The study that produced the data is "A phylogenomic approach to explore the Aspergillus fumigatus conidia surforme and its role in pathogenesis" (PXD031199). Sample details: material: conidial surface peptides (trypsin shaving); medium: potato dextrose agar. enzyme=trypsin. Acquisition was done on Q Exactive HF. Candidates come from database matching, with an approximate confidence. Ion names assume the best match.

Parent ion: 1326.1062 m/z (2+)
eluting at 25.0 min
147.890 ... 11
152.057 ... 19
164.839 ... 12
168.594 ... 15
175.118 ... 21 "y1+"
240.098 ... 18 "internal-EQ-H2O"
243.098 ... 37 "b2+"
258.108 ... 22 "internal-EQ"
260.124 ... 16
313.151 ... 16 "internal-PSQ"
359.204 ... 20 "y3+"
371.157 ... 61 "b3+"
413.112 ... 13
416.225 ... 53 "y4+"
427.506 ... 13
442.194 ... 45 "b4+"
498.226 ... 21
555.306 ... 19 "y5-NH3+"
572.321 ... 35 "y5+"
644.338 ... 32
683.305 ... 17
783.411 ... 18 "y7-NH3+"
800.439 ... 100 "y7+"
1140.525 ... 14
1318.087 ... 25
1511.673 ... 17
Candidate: [Acetyl]-AEQAPSQGQGQGQGQGQGDVERGPSR (prob. 0.90)
Elemental formula: C104H167N39O43
Calculated mass: 2650.2080 Da
Precursor mass error: -3.8 ppm
Source protein: Plasma membrane ATPase (CNMCM8927_008919, A0AAN6BMP9)
Neutral mass: 2650.198 Da
Residues whose order the peaks leave open: A1-E2, P5-D19, V20-E21, P24-S25